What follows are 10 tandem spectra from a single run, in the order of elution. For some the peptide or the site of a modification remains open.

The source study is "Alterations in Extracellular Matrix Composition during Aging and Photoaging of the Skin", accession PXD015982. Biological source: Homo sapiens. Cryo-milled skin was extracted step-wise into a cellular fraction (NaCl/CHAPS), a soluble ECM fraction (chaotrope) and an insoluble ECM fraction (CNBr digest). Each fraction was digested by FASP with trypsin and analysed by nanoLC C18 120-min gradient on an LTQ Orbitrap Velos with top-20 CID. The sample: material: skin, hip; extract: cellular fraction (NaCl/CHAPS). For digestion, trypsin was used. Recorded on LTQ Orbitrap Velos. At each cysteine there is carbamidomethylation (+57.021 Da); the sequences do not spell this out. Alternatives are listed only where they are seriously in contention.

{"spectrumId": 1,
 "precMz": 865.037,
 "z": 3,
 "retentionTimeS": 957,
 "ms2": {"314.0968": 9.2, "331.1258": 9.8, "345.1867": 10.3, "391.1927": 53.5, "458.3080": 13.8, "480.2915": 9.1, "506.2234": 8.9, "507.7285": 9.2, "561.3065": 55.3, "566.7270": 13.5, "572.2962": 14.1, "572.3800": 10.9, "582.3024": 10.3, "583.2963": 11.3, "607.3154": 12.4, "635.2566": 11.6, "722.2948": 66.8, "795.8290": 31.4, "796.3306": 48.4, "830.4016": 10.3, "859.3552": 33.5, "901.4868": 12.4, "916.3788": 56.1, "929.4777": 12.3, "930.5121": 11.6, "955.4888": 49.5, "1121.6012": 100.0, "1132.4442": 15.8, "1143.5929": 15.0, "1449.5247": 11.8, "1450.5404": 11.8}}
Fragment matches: b3 = 345.1867 | y3 = 391.1927 | y4 = 506.2234 | y10^2 = 566.7270 | y5 = 635.2566 | y6 = 722.2948 | y7 = 859.3552 | y8 = 916.3788 | y10 = 1132.4442 | y13 = 1449.5247 | y13 M+1 = 1450.5404
Proposed sequence: TSRPRGSSVSQ(+0.98)DSDSEGHSEDSER
Est. probability: 55%
Also possible: TSRPRGSSVSQDSDSEGHSEDSER as its M+1 isotope (prob. 35%)
The 1 Da shift has two readings: isotope or deamidation.
Taxon: Homo sapiens
Observed mass: 2592.089 Da

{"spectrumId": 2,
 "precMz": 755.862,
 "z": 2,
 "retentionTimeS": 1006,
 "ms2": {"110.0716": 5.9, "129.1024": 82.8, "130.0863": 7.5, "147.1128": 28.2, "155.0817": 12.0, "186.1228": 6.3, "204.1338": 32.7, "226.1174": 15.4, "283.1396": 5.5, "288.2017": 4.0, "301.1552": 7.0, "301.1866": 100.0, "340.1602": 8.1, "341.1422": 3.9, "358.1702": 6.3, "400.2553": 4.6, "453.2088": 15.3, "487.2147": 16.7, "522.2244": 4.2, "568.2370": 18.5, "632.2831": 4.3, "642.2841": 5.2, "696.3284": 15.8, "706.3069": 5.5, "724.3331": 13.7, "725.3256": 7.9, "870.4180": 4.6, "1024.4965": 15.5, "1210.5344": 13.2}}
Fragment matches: y1-H2O = 129.1024 | y1-NH3 = 130.0863 | y1 = 147.1128 | PG internal = 155.0817 | y2-H2O = 186.1228 | y2 = 204.1338 | b3-H2O = 283.1396 | y3 = 301.1866 | b4-H2O = 340.1602 | b4-NH3 = 341.1422 | b4 = 358.1702 | y4 = 400.2553 | PGGP(+15.99)GA internal = 453.2088 | b5 = 487.2147 | y12 = 1024.4965 | b14 = 1210.5344
Proposed sequence: GDKGEPGGP(+15.99)GADGVPGK
Est. probability: 50%
Also possible: GDKGEP(+15.99)GGPGADGVPGK (prob. 20%)
The site of the modification is ambiguous.
Observed mass: 1509.709 Da

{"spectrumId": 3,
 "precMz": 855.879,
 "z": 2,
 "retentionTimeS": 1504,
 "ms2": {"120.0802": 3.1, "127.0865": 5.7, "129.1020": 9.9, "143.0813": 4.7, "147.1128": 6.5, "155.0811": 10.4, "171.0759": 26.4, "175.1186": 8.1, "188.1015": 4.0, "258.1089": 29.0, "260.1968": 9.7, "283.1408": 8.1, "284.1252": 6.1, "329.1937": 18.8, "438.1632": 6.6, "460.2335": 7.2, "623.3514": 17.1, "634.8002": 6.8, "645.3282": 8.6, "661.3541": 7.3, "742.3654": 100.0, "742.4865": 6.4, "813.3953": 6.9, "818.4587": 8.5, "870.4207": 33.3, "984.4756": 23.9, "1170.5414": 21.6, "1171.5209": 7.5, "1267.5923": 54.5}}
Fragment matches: PG-CO internal = 127.0865 | P(+15.99)G-CO internal = 143.0813 | PG internal = 155.0811 | P(+15.99)G internal = 171.0759 | y1 = 175.1186 | P(+15.99)GS internal = 258.1089 | PGQ internal = 283.1408 | PGE internal = 284.1252 | y3 = 329.1937 | y4 = 460.2335 | y7 = 742.3654 | y8 = 813.3953 | y9 = 870.4207 | y10 = 984.4756 | y12 = 1170.5414 | y13 = 1267.5923
Proposed sequence: GEP(+15.99)GSPGENGAPGQMGPR
Est. probability: 65%
Observed mass: 1709.743 Da

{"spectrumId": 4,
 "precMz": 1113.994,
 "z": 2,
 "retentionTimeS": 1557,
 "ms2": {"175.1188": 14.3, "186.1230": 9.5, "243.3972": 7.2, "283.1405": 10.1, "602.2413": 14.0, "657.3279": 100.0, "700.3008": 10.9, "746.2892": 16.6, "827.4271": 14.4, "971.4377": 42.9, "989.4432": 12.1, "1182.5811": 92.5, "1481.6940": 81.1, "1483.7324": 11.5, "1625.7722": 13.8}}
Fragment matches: y1 = 175.1188 | GK internal = 186.1230 | b6 = 602.2413 | y7 = 657.3279 | b8 = 746.2892 | y9 = 827.4271 | y13 = 1182.5811 | y16 = 1481.6940 | y18 = 1625.7722
Proposed sequence: GEDGKDGSP(+15.99)GEP(+15.99)GANGLPGAAGER
Est. probability: 40%
Observed mass: 2225.973 Da

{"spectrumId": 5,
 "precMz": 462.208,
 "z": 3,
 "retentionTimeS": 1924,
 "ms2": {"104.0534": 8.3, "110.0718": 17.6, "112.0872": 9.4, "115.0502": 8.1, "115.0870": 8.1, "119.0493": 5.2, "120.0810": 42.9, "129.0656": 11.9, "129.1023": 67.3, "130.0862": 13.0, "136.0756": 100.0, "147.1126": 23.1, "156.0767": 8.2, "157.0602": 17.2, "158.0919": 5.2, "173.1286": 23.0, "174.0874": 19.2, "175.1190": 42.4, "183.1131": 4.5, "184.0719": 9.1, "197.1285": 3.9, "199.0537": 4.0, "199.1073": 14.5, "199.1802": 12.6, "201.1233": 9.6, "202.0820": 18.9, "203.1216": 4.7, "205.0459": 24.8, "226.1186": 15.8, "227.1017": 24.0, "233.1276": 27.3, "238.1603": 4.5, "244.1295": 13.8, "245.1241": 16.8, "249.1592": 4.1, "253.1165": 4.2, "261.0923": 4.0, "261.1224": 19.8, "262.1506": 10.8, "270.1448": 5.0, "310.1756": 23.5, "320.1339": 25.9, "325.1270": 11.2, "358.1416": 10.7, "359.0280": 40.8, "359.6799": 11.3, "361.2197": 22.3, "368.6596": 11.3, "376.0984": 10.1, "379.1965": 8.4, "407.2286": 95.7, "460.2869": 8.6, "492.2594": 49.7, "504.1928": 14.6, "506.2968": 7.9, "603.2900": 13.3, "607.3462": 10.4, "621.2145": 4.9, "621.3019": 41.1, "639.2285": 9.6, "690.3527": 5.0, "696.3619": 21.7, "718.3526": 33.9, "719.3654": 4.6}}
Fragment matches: imm(M) = 104.0534 | imm(R-NH3) = 112.0872 | imm(Y) = 136.0756 | y1-NH3 = 158.0919 | y1 = 175.1190 | y2-NH3 = 245.1241 | y2 = 262.1506 | b5-H2O^2 = 325.1270 | PEM internal = 358.1416 | y6^2 = 359.6799 | y3 = 361.2197 | b3 = 376.0984 | y4 = 492.2594 | b4 = 504.1928 | y5-H2O = 603.2900 | y5 = 621.3019 | y6 = 718.3526
Proposed sequence: M(+15.99)MD(-18.01)KYPEMVSR
Est. probability: 50%
Also possible: MM(+15.99)D(-18.01)KYPEMVSR (prob. 35%)
The site of the modification is ambiguous.
Taxon: Homo sapiens
Observed mass: 1383.602 Da

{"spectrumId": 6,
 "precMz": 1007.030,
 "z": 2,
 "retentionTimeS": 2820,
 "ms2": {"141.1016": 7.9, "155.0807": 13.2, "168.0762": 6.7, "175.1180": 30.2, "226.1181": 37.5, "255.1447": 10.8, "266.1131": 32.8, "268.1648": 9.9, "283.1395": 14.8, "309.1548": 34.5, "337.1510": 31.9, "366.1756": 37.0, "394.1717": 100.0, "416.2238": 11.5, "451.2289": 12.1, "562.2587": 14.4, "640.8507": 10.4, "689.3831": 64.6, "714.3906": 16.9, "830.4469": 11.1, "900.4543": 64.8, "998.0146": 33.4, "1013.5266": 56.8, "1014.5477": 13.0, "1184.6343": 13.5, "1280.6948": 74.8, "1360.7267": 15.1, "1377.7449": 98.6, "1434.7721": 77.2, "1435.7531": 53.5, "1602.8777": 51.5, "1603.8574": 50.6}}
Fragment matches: GP internal = 155.0807 | b2-H2O = 168.0762 | y1 = 175.1180 | GPA internal = 226.1181 | a3 = 255.1447 | b3-NH3 = 266.1131 | PGL internal = 268.1648 | b3 = 283.1395 | GPPG internal = 309.1548 | b4-NH3 = 337.1510 | b5-NH3 = 394.1717 | y4 = 416.2238 | PAGPAG internal = 451.2289 | b7-NH3 = 562.2587 | y13^2 = 640.8507 | y14^2 = 689.3831 | y7 = 714.3906 | y18^2 = 830.4469 | y9 = 900.4543 | parent-H2O^2 = 998.0146 | y10 = 1013.5266 | y13 = 1280.6948 | y14-NH3 = 1360.7267 | y14 = 1377.7449 | y15 = 1434.7721 | y17 = 1602.8777
Proposed sequence: QGPAGPAGPPGLIGEQGISGPR
Est. probability: 99%
Monoisotopic mass: 2012.0439 Da
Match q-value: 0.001
Taxon: Homo sapiens
Observed mass: 2012.045 Da

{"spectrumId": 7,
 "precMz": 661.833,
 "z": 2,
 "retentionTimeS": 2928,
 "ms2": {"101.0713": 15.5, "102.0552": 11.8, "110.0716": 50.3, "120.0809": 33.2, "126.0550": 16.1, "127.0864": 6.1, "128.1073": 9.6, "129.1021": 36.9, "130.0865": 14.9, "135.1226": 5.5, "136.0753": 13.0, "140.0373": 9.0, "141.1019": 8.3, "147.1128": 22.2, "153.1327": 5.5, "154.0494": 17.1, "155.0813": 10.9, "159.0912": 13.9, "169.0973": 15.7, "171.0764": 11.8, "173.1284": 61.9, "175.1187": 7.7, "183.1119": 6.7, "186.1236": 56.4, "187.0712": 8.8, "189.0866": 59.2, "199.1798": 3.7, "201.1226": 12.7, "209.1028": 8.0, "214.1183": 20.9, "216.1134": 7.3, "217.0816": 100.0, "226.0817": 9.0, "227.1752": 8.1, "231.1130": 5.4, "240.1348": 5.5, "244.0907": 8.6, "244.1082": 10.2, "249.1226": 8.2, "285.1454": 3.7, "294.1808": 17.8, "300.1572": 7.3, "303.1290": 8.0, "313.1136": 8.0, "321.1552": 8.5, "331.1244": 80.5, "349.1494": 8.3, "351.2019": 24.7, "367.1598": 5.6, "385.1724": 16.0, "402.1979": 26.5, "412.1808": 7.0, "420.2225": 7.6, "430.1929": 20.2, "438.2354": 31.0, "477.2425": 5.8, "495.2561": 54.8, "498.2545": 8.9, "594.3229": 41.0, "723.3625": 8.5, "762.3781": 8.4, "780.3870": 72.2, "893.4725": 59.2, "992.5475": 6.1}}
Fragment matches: imm(E) = 102.0552 | imm(F) = 120.0809 | y1-H2O = 129.1021 | y1-NH3 = 130.0865 | y1 = 147.1128 | NV-CO internal = 186.1236 | GE internal = 187.0712 | a2 = 189.0866 | NV internal = 214.1183 | b2 = 217.0816 | EN-H2O internal = 226.0817 | EN internal = 244.0907 | y2 = 294.1808 | LGE internal = 300.1572 | a3 = 303.1290 | b3-H2O = 313.1136 | b3 = 331.1244 | GSGF internal = 349.1494 | y3 = 351.2019 | a4 = 402.1979 | b4-H2O = 412.1808 | y4-H2O = 420.2225 | b4 = 430.1929 | y4 = 438.2354 | y5-H2O = 477.2425 | y5 = 495.2561 | y6 = 594.3229 | y7 = 723.3625 | y8-H2O = 762.3781 | y8 = 780.3870 | y9 = 893.4725 | y10 = 992.5475
Proposed sequence: SENVLGEVGSGFK
Est. probability: 99%
Monoisotopic mass: 1321.6514 Da
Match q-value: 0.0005
Taxon: Homo sapiens
Observed mass: 1321.651 Da

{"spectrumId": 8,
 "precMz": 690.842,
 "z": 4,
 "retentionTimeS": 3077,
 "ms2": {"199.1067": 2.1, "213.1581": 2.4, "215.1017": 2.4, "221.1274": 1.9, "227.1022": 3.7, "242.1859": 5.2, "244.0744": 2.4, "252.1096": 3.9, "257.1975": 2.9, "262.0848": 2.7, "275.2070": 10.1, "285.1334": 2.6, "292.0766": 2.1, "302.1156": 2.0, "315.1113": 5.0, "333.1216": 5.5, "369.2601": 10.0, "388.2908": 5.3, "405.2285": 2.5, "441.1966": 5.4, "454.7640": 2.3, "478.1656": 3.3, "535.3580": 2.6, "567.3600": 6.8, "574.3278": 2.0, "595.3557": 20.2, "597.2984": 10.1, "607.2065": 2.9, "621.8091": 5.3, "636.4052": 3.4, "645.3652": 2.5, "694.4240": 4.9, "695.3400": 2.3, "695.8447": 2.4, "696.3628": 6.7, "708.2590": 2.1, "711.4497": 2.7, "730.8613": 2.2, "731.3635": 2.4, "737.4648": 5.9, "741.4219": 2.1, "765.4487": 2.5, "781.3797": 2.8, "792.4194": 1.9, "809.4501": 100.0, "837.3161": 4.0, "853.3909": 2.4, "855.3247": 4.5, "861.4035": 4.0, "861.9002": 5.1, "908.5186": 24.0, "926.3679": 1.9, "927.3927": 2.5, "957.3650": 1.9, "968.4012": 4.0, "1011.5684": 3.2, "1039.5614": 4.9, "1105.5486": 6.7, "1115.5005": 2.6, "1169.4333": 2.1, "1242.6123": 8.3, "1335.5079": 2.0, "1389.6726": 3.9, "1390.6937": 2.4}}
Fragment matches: PE-CO internal = 199.1067 | b2 = 213.1581 | VD internal = 215.1017 | PE internal = 227.1022 | LK internal = 242.1859 | CT-H2O internal = 244.0744 | y2-H2O = 257.1975 | CT internal = 262.0848 | y2 = 275.2070 | FH internal = 285.1334 | MC internal = 292.0766 | CTA-H2O internal = 315.1113 | CTA internal = 333.1216 | b3 = 369.2601 | y3 = 388.2908 | b7^2 = 405.2285 | PEVD internal = 441.1966 | b8^2 = 454.7640 | HD(-18.01)NE internal = 478.1656 | y4 = 535.3580 | a5 = 567.3600 | b5 = 595.3557 | y10^2 = 621.8091 | y5 = 636.4052 | b6 = 694.4240 | y11^2 = 695.3400 | y11^2 M+1 = 695.8447 | y12^2 = 730.8613 | y12^2 M+1 = 731.3635 | y6 = 765.4487 | y13^2 = 781.3797 | b7-NH3 = 792.4194 | b7 = 809.4501 | y14^2 = 861.4035 | y14^2 M+1 = 861.9002 | b8 = 908.5186 | a9 = 1011.5684 | b9 = 1039.5614 | y9 = 1105.5486 | y10 = 1242.6123 | y11 = 1389.6726
Proposed sequence: LVRPEVDVMCTAFHD(-18.01)NEETFLKK
Est. probability: 70%
Also possible: LVRPEVDVMCTAFHDNE(-18.01)ETFLKK (prob. 15%)
The site of the modification is ambiguous.
Taxon: Homo sapiens
Observed mass: 2759.339 Da

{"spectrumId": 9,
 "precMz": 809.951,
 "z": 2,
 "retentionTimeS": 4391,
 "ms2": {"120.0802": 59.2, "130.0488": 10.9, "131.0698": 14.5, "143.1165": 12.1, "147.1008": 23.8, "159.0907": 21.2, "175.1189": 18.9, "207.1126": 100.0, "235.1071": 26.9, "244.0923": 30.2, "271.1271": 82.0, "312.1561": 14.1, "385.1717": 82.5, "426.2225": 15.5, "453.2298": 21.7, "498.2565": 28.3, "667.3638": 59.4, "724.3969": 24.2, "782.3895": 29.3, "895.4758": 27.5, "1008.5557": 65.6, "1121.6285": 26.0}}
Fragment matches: y1 = 175.1189 | EN internal = 244.0923 | b2 = 271.1271 | b3 = 385.1717 | y3 = 426.2225 | b4 = 498.2565 | y5 = 667.3638 | y6 = 782.3895 | y7 = 895.4758 | y8 = 1008.5557
Proposed sequence: (+27.99)-LENLLLLDLQHNR
Est. probability: 85%
Monoisotopic mass: 1617.8839 Da
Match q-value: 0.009
Taxon: Homo sapiens
Observed mass: 1617.887 Da

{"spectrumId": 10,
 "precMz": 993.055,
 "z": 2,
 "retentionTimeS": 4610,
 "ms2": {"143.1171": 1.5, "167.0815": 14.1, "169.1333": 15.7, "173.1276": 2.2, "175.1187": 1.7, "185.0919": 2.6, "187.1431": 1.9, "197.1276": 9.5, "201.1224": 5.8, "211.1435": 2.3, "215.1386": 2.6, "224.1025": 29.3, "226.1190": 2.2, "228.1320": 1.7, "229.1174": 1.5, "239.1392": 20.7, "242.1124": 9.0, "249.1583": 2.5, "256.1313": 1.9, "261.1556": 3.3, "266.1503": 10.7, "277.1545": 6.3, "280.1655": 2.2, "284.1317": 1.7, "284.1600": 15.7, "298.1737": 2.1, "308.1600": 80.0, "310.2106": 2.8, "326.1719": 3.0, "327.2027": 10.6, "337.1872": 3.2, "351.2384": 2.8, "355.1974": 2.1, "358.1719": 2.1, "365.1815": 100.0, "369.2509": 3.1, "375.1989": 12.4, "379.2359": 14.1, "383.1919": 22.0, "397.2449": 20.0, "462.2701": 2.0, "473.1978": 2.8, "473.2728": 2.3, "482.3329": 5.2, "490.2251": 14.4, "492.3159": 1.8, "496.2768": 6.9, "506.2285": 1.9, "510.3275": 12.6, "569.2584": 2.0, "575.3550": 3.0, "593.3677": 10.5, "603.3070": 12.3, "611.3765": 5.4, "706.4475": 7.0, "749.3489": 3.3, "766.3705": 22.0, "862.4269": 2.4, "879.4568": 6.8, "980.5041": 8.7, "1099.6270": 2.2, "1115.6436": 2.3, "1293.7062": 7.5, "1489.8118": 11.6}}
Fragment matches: PS-H2O internal = 167.0815 | PV-CO internal = 169.1333 | SL-CO internal = 173.1276 | PS internal = 185.0919 | LT-CO internal = 187.1431 | PV internal = 197.1276 | SL internal = 201.1224 | a2 = 211.1435 | LT internal = 215.1386 | PSG-H2O internal = 224.1025 | LD internal = 229.1174 | b2 = 239.1392 | PSG internal = 242.1124 | LY-CO internal = 249.1583 | y2 = 261.1556 | PVS-H2O internal = 266.1503 | LY internal = 277.1545 | PVS internal = 284.1600 | a3 = 298.1737 | b3-H2O = 308.1600 | LPV internal = 310.2106 | b3 = 326.1719 | a4 = 355.1974 | y3-NH3 = 358.1719 | b4-H2O = 365.1815 | y3 = 375.1989 | b4 = 383.1919 | LPVS internal = 397.2449 | y4-NH3 = 473.1978 | y4 = 490.2251 | b5 = 496.2768 | PVSLL internal = 510.3275 | y5 = 603.3070 | PVSLLT internal = 611.3765 | y6-NH3 = 749.3489 | y6 = 766.3705 | y7-NH3 = 862.4269 | y7 = 879.4568 | y8 = 980.5041 | y11 = 1293.7062
Proposed sequence: (+27.99)-LPSGLPVSLLTLYLDNNK
Est. probability: 90%
Monoisotopic mass: 1984.0881 Da
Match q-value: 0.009
Taxon: Homo sapiens
Observed mass: 1984.095 Da